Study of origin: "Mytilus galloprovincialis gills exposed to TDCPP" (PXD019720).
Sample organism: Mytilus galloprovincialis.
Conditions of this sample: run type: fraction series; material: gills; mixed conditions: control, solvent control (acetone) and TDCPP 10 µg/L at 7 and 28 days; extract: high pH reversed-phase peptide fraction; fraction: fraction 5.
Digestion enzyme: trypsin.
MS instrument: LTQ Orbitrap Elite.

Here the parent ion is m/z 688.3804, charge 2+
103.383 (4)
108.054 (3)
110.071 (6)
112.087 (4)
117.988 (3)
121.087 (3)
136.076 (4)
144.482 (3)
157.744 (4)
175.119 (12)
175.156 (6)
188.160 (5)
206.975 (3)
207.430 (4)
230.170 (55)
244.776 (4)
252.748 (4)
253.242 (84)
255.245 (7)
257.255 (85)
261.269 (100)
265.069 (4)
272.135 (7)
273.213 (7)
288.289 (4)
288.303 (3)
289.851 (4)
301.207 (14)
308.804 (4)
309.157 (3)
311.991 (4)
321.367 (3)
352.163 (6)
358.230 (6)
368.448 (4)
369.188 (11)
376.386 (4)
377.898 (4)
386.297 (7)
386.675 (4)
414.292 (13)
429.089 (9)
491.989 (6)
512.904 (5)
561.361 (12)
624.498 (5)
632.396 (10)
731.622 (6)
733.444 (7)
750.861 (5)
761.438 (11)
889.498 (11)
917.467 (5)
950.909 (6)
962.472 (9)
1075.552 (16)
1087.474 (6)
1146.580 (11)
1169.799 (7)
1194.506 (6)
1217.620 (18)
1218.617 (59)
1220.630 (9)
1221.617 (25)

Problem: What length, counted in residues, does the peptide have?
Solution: Residue count: 10.

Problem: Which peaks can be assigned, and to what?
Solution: y1 +R = 175.119 | y8 = 962.472 | y9 +L = 1075.552 | b1 +(+229.16)-A = 301.207 | b2 +L = 414.292 | b3 +F = 561.361 | b4 +A = 632.396 | b5 +E = 761.438 | b6 +Q = 889.498 | y2-NH3 = 272.135 | y3-NH3 = 369.188 | a1 = 273.213 | a2 = 386.297 | a5 = 733.444 | imm R-NH3 = 112.087 | cleaved tag = 230.170

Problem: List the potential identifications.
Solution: (+229.16)-ALFAEQTPNR - near certain

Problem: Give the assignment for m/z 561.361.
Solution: m/z 561.361, ion b3, the first 3 residues (ALF), charge 1+.